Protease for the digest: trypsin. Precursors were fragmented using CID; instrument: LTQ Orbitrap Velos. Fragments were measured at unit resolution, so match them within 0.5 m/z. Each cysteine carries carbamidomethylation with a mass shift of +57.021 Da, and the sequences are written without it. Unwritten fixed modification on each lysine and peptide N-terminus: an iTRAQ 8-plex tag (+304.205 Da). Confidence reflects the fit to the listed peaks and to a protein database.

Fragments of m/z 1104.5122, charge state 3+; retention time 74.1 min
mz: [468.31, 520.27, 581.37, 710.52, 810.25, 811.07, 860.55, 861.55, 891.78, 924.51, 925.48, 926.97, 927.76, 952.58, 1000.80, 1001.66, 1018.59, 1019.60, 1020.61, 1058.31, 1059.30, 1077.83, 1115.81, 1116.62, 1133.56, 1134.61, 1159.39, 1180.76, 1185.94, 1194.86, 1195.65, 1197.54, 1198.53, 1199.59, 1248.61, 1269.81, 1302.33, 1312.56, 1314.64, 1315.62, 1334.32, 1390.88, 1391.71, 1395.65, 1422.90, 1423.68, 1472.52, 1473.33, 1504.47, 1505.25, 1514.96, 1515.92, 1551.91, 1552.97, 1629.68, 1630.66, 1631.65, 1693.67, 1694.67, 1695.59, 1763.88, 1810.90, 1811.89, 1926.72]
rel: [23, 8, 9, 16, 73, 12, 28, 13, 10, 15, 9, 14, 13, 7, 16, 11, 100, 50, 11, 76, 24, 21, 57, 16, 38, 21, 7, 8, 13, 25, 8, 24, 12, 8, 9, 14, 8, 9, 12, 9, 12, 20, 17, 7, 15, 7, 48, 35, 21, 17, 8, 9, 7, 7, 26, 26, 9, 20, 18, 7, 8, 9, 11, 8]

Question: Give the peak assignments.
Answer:
m/z 924.51: y7
m/z 1197.54: y10
m/z 1312.56: y11
m/z 1693.67: y14
m/z 1180.76: y19++
m/z 1422.90: y23++
m/z 468.31: b1
m/z 581.37: b2
m/z 710.52: b3
m/z 952.58: b5
m/z 810.25: b10++
m/z 891.78: b11++
m/z 926.97: b12++
m/z 1000.80: b13++
m/z 1058.31: b14++
m/z 1115.81: b15++
m/z 1159.39: b16++
m/z 1194.86: b17++
m/z 1763.88: b11-H2O
m/z 925.48: y7 M+1
m/z 1198.53: y10 M+1
m/z 1694.67: y14 M+1

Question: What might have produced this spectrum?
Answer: YLENQTFRFDYAFDDSAPNEM[Oxidation]VYR, probability 99%

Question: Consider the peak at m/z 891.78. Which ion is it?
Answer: m/z 891.78 is identified as b11++, representing the first 11 residues (YLENQTFRFDY), charge 2+.

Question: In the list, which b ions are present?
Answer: b1, b2, b3, b5, b10, b11, b12, b13, b14, b15, b16 and b17.